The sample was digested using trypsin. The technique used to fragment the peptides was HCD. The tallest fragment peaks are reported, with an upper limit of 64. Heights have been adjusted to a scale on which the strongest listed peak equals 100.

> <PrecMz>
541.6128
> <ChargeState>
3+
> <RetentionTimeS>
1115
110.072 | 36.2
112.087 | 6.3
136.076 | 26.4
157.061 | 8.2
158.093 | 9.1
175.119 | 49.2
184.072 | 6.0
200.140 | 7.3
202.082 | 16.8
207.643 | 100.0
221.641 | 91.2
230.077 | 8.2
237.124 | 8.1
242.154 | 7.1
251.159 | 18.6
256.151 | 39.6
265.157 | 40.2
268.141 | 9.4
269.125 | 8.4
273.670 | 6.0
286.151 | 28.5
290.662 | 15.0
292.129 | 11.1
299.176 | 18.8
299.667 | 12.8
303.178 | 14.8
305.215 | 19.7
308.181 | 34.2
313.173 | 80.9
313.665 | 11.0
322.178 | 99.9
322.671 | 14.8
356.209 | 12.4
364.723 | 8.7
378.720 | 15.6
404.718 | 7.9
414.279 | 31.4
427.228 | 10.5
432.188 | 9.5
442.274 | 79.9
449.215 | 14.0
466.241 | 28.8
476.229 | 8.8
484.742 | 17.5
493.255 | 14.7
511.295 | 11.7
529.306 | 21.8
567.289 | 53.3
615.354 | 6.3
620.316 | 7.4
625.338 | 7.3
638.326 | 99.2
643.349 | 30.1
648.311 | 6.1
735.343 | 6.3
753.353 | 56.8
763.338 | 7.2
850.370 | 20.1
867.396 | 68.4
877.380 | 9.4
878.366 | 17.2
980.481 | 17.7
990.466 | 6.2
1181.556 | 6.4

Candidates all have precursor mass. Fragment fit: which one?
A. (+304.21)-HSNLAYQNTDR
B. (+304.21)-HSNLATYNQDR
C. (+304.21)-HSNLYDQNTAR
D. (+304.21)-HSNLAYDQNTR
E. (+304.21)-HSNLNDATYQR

Choose E, (+304.21)-HSNLNDATYQR.

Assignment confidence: 0.99
Marked peaks:
110.072: immonium H
112.087: immonium R-NH3
136.076: immonium Y
158.093: y1-NH3
175.119: y1
184.072: SN-H2O internal
202.082: SN internal
221.641: b1^2+
230.077: ND internal
256.151: b2-H2O^2+
265.157: b2^2+
286.151: y2-NH3
292.129: YQ internal
303.178: y2
305.215: tag ion
313.173: b3-H2O^2+
313.665: b3-NH3^2+
322.178: b3^2+
378.720: b4^2+
414.279: a1
427.228: b5-NH3^2+
442.274: b1
449.215: y3-NH3
466.241: y3
484.742: b6-NH3^2+
493.255: b6^2+
511.295: b2-H2O
529.306: b2
567.289: y4
615.354: a3
620.316: y5-H2O
625.338: b3-H2O
638.326: y5
643.349: b3
735.343: y6-H2O
753.353: y6
850.370: y7-NH3
867.396: y7
980.481: y8
1181.556: y10